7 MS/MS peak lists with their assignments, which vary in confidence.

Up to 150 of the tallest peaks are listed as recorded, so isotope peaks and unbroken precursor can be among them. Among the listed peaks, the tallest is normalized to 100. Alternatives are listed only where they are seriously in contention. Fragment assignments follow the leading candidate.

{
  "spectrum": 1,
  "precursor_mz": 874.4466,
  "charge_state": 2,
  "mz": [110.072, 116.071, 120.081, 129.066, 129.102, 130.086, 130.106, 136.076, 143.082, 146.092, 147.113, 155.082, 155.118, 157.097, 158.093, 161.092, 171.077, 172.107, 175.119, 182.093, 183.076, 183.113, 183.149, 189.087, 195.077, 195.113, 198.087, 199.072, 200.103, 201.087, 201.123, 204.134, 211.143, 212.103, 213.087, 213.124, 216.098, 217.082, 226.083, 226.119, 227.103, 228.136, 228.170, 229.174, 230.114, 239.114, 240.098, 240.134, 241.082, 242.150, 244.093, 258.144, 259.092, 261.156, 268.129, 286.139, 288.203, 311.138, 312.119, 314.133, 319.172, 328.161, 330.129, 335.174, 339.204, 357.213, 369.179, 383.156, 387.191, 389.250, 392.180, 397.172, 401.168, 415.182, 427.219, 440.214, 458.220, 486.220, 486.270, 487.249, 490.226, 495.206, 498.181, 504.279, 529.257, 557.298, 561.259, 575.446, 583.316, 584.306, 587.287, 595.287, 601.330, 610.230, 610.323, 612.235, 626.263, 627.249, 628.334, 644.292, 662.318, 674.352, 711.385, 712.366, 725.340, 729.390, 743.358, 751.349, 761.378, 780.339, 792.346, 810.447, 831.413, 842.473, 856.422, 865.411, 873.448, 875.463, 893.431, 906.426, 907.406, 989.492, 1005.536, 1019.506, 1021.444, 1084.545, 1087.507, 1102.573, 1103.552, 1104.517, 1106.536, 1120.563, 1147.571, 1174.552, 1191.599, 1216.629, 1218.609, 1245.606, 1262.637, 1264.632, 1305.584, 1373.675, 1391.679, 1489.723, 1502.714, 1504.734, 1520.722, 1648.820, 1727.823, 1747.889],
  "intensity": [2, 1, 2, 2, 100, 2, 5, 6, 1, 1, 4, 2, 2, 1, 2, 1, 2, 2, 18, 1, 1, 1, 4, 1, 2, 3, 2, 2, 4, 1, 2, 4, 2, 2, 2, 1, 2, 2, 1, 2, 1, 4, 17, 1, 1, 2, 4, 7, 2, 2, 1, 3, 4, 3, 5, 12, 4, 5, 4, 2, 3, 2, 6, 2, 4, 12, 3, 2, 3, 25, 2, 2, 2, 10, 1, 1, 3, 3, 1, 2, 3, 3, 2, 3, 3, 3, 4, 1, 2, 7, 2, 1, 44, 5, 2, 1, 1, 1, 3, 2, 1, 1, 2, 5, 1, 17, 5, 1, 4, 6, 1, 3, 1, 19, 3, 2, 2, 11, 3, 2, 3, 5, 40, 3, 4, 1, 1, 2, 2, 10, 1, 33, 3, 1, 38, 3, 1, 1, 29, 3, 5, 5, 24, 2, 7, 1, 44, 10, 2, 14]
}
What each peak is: {"175.119": "y1 +R", "288.203": "y2 +I", "389.250": "y3 +T", "504.279": "y4 +D", "601.330": "y5 +P", "729.390": "y6 +Q", "842.473": "y7 +L", "1005.536": "y8 +Y", "1120.563": "y9 +D", "1191.599": "y10 +A", "1262.637": "y11 +A", "1391.679": "y12 +E", "1520.722": "y13 +E", "1648.820": "y14 +K", "228.170": "b2 +VK", "357.213": "b3 +E", "557.298": "b5 +EA", "628.334": "b6 +A", "743.358": "b7 +D", "906.426": "b8 +Y", "1019.506": "b9 +L", "1147.571": "b10 +Q", "158.093": "y1-NH3", "486.270": "y4-H2O", "487.249": "y4-NH3", "583.316": "y5-H2O", "584.306": "y5-NH3", "711.385": "y6-H2O", "712.366": "y6-NH3", "1245.606": "y11-NH3", "1373.675": "y12-H2O", "1502.714": "y13-H2O", "211.143": "b2-NH3", "339.204": "b3-H2O", "610.323": "b6-H2O", "725.340": "b7-H2O", "1747.889": "precursor", "143.082": "internal-AA", "183.076": "internal-EA-H2O", "189.087": "internal-DT-CO", "199.072": "internal-DT-H2O", "201.087": "internal-EA", "213.087": "internal-PD", "217.082": "internal-DT", "226.119": "internal-QP", "240.134": "internal-KE-H2O", "241.082": "internal-EE-H2O", "242.150": "internal-LQ", "258.144": "internal-KE", "259.092": "internal-EE", "312.119": "internal-EEA-H2O", "314.133": "internal-PDT", "330.129": "internal-EEA", "392.180": "internal-DYL", "401.168": "internal-EEAA", "427.219": "internal-PDTI", "136.076": "Imm-Y", "229.174": "b2 isotope"}
Assignment: VKEEAADYLQPDTIR, probability 0.99
Calculated monoisotopic mass: 1746.8788 Da | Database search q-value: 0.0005

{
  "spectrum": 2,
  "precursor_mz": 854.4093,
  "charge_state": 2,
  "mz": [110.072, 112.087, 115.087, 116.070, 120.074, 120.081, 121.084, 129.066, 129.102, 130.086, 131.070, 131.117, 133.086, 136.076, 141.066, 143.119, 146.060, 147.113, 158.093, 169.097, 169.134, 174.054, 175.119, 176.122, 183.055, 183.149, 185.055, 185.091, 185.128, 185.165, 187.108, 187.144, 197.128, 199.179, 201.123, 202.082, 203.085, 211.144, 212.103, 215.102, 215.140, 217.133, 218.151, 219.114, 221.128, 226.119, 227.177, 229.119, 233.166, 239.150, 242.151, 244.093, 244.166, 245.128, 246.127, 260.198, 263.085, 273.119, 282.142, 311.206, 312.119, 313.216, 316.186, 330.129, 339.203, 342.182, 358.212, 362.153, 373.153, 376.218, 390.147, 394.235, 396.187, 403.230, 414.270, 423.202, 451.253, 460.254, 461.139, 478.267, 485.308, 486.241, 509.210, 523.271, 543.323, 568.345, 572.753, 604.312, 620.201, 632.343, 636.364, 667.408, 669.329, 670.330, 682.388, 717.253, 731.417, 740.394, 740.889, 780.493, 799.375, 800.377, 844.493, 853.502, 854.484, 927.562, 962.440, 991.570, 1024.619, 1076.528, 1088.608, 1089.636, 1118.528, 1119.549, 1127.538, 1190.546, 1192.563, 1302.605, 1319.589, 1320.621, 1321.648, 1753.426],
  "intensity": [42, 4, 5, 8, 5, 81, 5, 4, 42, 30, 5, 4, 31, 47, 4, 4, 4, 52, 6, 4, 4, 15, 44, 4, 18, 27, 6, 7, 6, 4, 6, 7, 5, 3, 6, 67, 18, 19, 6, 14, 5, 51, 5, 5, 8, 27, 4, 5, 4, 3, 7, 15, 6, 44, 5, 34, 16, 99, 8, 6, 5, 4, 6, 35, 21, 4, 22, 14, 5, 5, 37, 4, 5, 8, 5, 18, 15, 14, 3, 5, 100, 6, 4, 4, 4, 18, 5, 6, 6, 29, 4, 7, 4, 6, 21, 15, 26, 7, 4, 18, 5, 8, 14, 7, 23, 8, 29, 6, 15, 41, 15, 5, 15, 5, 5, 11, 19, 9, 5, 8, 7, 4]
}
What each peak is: {"147.113": "y1 +K", "260.198": "y2 +I", "485.308": "y4 +PQ", "632.343": "y5 +M[Oxidation]", "731.417": "y6 +V", "844.493": "y7 +I", "991.570": "y8 +F", "1088.608": "y9 +P", "390.147": "b3 +C[Pyro-carbamidomethyl]FV", "620.201": "b5 +DD", "717.253": "b6 +P", "129.102": "y1-H2O", "130.086": "y1-NH3", "568.345": "y5-CH4SO", "667.408": "y6-CH4SO", "780.493": "y7-CH4SO", "927.562": "y8-CH4SO", "1024.619": "y9-CH4SO", "263.085": "a2", "362.153": "a3", "330.129": "internal-VDD", "339.203": "internal-PQI", "358.212": "internal-PFI", "373.153": "internal-M[Oxidation]PQ", "486.241": "internal-M[Oxidation]PQI", "604.312": "internal-PFIVM[Oxidation]", "120.081": "Imm-F", "121.084": "Imm-F isotope"}
Assignment: C[Pyro-carbamidomethyl]FVDDPFIVM[Oxidation]PQIK, probability 0.70

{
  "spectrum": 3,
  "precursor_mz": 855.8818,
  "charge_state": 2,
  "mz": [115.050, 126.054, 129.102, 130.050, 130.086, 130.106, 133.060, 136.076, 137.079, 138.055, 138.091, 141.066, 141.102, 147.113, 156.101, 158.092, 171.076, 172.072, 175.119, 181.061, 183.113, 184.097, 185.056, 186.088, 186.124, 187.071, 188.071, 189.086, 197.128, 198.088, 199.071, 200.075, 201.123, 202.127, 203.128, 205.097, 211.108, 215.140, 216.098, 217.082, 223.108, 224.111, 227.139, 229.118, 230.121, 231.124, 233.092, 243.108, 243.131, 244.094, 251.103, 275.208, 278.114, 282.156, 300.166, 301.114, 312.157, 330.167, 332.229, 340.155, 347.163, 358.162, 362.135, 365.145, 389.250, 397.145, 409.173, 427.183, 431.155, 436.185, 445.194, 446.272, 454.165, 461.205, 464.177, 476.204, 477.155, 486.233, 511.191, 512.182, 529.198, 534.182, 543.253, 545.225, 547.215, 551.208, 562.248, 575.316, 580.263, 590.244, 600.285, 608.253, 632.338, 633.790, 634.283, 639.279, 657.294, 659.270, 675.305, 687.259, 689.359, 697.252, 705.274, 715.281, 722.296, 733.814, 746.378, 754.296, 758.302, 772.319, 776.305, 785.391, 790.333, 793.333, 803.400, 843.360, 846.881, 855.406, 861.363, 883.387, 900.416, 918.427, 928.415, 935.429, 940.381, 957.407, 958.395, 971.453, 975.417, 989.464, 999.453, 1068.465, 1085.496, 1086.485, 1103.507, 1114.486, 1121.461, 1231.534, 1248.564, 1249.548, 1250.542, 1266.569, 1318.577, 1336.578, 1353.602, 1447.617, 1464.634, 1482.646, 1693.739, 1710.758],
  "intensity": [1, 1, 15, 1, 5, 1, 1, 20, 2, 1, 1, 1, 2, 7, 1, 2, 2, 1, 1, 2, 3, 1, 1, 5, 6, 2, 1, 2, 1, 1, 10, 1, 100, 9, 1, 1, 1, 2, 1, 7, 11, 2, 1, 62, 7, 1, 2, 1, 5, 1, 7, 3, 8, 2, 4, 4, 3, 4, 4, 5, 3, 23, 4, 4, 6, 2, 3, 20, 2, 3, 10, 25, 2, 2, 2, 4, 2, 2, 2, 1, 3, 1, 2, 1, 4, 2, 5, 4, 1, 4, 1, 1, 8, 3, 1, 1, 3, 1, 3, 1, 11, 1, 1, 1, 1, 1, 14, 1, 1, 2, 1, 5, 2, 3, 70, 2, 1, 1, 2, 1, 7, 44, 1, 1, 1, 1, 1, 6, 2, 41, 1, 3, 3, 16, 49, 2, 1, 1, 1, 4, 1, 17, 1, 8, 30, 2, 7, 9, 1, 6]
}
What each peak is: {"147.113": "y1 +K", "275.208": "y2 +K", "332.229": "y3 +G", "389.250": "y4 +G", "446.272": "y5 +G", "575.316": "y6 +E", "632.338": "y7 +G", "689.359": "y8 +G", "746.378": "y9 +G", "803.400": "y10 +G", "918.427": "y11 +N[Deamidated]", "989.464": "y12 +A", "1103.507": "y13 +N", "1266.569": "y14 +Y", "633.790": "y14^2+", "1353.602": "y15 +S", "1482.646": "y16 +E", "229.118": "b2 +DL", "358.162": "b3 +E", "445.194": "b4 +S", "608.253": "b5 +Y", "722.296": "b6 +N", "793.333": "b7 +A", "129.102": "y1-H2O", "130.086": "y1-NH3", "785.391": "y10-H2O", "900.416": "y11-H2O", "971.453": "y12-H2O", "486.233": "y12-H2O^2+", "1085.496": "y13-H2O", "1086.485": "y13-NH3", "543.253": "y13-H2O^2+", "1248.564": "y14-H2O", "1249.548": "y14-NH3", "1336.578": "y15-NH3", "1464.634": "y16-H2O", "211.108": "b2-H2O", "427.183": "b4-H2O", "590.244": "b5-H2O", "705.274": "b6-NH3", "776.305": "b7-NH3", "201.123": "a2", "330.167": "a3", "580.263": "a5", "846.881": "precursor-H2O^2+", "1710.758": "precursor", "115.050": "internal-GG", "158.092": "internal-NA-CO", "172.072": "internal-GGG", "186.088": "internal-NA", "186.124": "internal-GK", "187.071": "internal-AN[Deamidated]", "189.086": "internal-ES-CO", "199.071": "internal-ES-H2O", "215.140": "internal-LE-CO", "217.082": "internal-ES", "223.108": "internal-SY-CO", "233.092": "internal-SY-H2O", "243.131": "internal-LE", "244.094": "internal-AN[Deamidated]G", "251.103": "internal-SY", "278.114": "internal-YN", "300.166": "internal-GGGK", "301.114": "internal-NAN[Deamidated]", "365.145": "internal-SYN", "436.185": "internal-SYNA", "464.177": "internal-YNAN[Deamidated]", "136.076": "Imm-Y", "130.106": "y1-H2O isotope", "137.079": "Imm-Y isotope", "200.075": "internal-ES-H2O isotope", "202.127": "a2 isotope", "203.128": "a2 2nd isotope", "224.111": "internal-SY-CO isotope", "230.121": "b2 isotope", "231.124": "b2 2nd isotope", "1250.542": "y14-NH3 isotope"}
Assignment: DLESYNAN[Deamidated]GGGGEGGGKK, probability 0.99
Calculated monoisotopic mass: 1709.7493 Da | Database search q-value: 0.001

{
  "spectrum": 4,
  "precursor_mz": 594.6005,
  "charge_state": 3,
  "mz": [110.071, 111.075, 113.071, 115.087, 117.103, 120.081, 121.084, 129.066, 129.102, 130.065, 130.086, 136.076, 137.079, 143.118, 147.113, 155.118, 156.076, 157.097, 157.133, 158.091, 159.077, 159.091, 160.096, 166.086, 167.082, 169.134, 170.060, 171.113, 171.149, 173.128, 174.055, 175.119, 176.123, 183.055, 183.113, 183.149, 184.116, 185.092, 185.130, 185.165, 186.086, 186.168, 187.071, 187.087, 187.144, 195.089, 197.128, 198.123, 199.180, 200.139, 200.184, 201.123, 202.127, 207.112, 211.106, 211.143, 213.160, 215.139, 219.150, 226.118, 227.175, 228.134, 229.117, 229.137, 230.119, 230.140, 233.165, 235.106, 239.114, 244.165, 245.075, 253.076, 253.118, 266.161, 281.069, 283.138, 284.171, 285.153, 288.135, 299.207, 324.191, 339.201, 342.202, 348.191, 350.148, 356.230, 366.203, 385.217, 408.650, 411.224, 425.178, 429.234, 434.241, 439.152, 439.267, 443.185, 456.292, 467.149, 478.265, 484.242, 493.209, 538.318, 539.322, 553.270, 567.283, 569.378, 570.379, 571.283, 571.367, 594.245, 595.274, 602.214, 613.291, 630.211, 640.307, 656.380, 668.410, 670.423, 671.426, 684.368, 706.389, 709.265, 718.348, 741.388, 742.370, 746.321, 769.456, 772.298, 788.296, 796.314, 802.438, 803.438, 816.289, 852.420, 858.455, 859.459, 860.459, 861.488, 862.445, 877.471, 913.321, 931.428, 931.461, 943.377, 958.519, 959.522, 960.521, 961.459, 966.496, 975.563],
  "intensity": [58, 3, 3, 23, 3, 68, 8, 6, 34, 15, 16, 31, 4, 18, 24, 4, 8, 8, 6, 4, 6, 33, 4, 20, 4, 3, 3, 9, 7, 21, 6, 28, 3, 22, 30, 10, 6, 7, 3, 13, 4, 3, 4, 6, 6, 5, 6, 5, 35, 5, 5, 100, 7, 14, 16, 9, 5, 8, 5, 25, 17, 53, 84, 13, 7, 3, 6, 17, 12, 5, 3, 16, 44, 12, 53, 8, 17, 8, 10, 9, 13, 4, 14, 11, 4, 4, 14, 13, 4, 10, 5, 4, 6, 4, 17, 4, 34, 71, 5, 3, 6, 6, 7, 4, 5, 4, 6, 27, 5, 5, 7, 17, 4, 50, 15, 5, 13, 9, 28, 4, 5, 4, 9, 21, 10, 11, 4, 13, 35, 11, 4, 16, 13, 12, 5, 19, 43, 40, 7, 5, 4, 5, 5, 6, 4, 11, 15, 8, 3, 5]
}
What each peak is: {"147.113": "y1 +K", "284.171": "y2 +H", "385.217": "y3 +T", "571.283": "y5 +GE", "684.368": "y6 +I", "741.388": "y7 +G", "966.496": "y9 +PQ", "281.069": "b2 +C[Pyro-carbamidomethyl]H", "467.149": "b3 +W", "630.211": "b4 +Y", "816.289": "b5 +W", "408.650": "b5^2+", "129.102": "y1-H2O", "130.086": "y1-NH3", "266.161": "y2-H2O", "553.270": "y5-H2O", "852.420": "y8-NH3", "253.076": "a2", "439.152": "a3", "602.214": "a4", "788.296": "a5", "228.134": "internal-GIG", "283.138": "internal-PQG", "425.178": "internal-GETH", "110.071": "Imm-H", "136.076": "Imm-Y", "159.091": "Imm-W", "111.075": "Imm-H isotope", "137.079": "Imm-Y isotope", "160.096": "Imm-W isotope", "229.137": "internal-GIG isotope", "230.140": "internal-GIG 2nd isotope"}
Assignment: C[Pyro-carbamidomethyl]HWYWPQGIGETHK, probability 0.75

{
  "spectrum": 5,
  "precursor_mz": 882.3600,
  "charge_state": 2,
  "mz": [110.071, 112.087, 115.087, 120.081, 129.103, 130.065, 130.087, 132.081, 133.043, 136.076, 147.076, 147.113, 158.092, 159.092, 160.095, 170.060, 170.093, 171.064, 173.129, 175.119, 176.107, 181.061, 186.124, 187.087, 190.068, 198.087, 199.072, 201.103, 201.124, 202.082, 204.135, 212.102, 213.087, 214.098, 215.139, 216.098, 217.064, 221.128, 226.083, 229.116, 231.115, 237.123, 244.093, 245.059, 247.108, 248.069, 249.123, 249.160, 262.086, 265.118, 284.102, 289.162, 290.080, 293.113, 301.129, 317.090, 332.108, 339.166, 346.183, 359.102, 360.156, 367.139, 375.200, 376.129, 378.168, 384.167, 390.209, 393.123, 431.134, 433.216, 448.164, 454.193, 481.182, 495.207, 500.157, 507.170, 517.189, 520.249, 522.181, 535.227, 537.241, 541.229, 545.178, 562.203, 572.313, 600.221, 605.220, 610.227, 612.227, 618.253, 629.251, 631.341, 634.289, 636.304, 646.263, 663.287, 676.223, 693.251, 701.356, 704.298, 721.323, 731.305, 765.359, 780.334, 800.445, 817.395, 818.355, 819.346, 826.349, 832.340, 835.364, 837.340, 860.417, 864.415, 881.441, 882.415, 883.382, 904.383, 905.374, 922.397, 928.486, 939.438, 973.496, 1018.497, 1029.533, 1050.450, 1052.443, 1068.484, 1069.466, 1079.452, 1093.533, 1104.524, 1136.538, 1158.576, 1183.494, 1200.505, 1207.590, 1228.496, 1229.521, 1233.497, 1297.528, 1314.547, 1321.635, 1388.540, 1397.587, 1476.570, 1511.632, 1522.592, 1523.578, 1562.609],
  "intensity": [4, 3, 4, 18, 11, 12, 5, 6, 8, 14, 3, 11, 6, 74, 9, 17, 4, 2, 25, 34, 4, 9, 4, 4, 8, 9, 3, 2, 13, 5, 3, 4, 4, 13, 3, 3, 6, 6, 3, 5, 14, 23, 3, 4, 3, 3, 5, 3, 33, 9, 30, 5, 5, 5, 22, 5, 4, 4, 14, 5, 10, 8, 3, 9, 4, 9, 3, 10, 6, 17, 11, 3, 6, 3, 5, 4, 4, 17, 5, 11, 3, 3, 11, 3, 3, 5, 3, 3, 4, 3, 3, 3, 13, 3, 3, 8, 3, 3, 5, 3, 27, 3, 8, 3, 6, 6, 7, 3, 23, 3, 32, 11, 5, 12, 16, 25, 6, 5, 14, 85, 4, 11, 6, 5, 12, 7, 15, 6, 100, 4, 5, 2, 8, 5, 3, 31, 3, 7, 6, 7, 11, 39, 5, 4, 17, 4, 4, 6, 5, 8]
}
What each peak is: {"175.119": "y1 +R", "289.162": "y2 +N", "346.183": "y3 +G", "433.216": "y4 +S", "520.249": "y5 +S", "634.289": "y6 +N", "721.323": "y7 +S", "835.364": "y8 +N", "922.397": "y9 +S", "1069.466": "y10 +F", "1200.505": "y11 +M", "1314.547": "y12 +N", "301.129": "b2 +WN", "448.164": "b3 +M[Oxidation]", "562.203": "b4 +N", "693.251": "b5 +M", "158.092": "y1-NH3", "704.298": "y7-NH3", "904.383": "y9-H2O", "905.374": "y9-NH3", "1052.443": "y10-NH3", "1297.528": "y12-NH3", "1397.587": "y13-CH4SO", "1511.632": "y14-CH4SO", "284.102": "b2-NH3", "384.167": "b3-CH4SO", "431.134": "b3-NH3", "545.178": "b4-NH3", "629.251": "b5-CH4SO", "676.223": "b5-NH3", "202.082": "internal-SN", "262.086": "internal-NM[Oxidation]", "376.129": "internal-NM[Oxidation]N", "393.123": "internal-M[Oxidation]NM", "507.170": "internal-NM[Oxidation]NM", "112.087": "Imm-R-NH3", "120.081": "Imm-F", "159.092": "Imm-W", "160.095": "Imm-W isotope"}
Assignment: WNM[Oxidation]NMFSNSNSSGNR as its M+2 isotope, probability 0.99
Calculated monoisotopic mass: 1760.6995 Da | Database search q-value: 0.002

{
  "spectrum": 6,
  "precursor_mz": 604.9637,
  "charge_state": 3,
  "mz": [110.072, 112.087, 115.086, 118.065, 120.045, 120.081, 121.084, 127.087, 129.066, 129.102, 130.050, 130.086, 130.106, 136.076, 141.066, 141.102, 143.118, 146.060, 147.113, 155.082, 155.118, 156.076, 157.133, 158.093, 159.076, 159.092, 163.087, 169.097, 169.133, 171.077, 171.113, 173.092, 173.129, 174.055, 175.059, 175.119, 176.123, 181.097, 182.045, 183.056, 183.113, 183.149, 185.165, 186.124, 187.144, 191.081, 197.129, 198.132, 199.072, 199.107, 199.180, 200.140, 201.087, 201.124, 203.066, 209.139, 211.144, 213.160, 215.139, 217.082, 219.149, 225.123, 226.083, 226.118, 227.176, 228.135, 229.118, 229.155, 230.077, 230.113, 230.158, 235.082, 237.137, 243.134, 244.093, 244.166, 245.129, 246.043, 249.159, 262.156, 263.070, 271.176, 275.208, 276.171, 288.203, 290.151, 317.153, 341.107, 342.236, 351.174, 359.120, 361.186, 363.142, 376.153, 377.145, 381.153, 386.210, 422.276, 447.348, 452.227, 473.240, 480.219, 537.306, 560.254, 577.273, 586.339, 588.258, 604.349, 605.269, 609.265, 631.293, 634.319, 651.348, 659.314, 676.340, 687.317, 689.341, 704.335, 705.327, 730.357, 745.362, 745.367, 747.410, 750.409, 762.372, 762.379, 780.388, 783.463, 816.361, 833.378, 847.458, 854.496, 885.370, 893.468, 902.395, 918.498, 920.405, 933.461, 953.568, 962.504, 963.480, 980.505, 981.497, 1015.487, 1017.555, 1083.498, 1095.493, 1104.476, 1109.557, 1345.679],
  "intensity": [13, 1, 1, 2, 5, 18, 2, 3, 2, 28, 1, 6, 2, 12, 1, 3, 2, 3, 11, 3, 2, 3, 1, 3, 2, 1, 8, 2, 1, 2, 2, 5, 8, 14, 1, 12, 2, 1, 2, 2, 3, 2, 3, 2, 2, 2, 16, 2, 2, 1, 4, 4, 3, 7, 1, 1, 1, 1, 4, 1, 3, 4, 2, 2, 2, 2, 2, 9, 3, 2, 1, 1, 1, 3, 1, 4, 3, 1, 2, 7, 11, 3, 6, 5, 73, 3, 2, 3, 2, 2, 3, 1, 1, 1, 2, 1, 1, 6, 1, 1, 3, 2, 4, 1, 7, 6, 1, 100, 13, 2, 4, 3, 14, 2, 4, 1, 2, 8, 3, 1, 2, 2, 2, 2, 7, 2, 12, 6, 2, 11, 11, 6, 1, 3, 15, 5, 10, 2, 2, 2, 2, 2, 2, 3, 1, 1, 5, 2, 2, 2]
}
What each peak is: {"147.113": "y1 +K", "275.208": "y2 +K", "422.276": "y3 +F", "537.306": "y4 +D", "651.348": "y5 +N", "780.388": "y6 +E", "893.468": "y7 +L", "980.505": "y8 +S", "1109.557": "y9 +E", "1345.679": "y11 +HV", "730.357": "y12^2+ +N", "243.134": "b2 +EL", "704.335": "b6", "833.378": "b7 +E", "920.405": "b8 +S", "129.102": "y1-H2O", "130.086": "y1-NH3", "634.319": "y5-NH3", "762.379": "y6-H2O", "962.504": "y8-H2O", "963.480": "y8-NH3", "225.123": "b2-H2O", "687.317": "b6-NH3", "816.361": "b7-NH3", "902.395": "b8-H2O", "1015.487": "b9-H2O", "215.139": "a2", "676.340": "a6", "341.107": "internal-END-H2O", "351.174": "internal-NHV", "359.120": "internal-END", "363.142": "internal-E[Dehydrated]NH", "377.145": "internal-NDF", "480.219": "internal-NHVE", "110.072": "Imm-H", "120.081": "Imm-F", "121.084": "Imm-F isotope", "130.106": "y1-H2O isotope"}
Assignment: ELE[Dehydrated]NHVESLENDFKK, probability 0.70 / E[Dehydrated]LENHVESLENDFKK, probability 0.05 / ELENHVE[Dehydrated]SLENDFKK, probability 0.05

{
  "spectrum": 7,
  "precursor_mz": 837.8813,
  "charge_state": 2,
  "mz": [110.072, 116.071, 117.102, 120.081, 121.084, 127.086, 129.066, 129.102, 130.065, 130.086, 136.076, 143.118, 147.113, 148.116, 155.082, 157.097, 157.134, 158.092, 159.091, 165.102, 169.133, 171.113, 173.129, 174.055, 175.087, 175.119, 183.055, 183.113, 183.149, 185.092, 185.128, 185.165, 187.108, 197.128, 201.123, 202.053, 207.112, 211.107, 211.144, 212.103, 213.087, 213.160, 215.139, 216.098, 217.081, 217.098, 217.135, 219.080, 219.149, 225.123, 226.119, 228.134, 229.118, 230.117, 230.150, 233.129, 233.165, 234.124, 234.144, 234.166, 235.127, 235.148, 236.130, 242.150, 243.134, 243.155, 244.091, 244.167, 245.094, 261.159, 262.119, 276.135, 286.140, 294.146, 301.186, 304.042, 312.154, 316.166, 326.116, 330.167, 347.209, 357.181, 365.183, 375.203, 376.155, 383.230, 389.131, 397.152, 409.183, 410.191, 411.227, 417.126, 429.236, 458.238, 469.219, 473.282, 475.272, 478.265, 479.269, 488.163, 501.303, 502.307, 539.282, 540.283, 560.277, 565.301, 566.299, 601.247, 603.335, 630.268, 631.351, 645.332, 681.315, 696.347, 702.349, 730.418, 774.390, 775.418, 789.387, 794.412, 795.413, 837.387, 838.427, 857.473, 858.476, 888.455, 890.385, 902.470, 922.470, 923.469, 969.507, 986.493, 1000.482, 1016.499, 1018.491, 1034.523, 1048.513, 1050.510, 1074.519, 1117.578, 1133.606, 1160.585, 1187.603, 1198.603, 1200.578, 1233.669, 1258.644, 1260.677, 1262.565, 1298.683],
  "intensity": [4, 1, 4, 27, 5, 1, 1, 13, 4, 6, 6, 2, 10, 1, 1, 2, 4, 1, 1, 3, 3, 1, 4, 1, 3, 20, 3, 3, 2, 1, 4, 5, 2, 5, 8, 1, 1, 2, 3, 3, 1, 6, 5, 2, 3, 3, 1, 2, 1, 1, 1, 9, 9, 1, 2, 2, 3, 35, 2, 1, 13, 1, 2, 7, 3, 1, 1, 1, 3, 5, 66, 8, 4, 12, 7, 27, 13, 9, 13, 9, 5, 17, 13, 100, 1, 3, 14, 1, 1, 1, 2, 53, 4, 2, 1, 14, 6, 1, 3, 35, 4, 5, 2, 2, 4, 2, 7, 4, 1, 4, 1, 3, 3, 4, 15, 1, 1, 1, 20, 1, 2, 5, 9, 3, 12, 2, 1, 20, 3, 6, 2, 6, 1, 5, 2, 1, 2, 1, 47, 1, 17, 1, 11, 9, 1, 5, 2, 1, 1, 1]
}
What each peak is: {"175.119": "y1 +R", "473.282": "y4 +QAV", "645.332": "y6 +GD", "702.349": "y7 +G", "789.387": "y8 +S", "902.470": "y9 +L", "1074.519": "y11 +GD", "1187.603": "y12 +L", "1258.644": "y13 +A", "304.042": "b2 +C[Pyro-carbamidomethyl]C[Carbamidomethyl]", "417.126": "b3 +I", "488.163": "b4 +A", "601.247": "b5 +L", "158.092": "y1-NH3", "389.131": "a3", "242.150": "internal-ALG", "286.140": "internal-LGD", "243.155": "internal-ALG isotope"}
Assignment: C[Pyro-carbamidomethyl]C[Carbamidomethyl]IALGDLSGGDQAVR, probability 0.90
Calculated monoisotopic mass: 1673.7501 Da | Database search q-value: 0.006

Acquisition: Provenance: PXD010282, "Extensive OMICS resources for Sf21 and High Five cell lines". Species in the dataset: Spodoptera frugiperda and Trichoplusia ni. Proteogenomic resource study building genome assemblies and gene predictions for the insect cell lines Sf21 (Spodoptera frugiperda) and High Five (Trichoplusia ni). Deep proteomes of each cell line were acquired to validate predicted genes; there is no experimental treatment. Proteolytic enzyme: trypsin. Note that fragments of known charge are reported as if singly charged.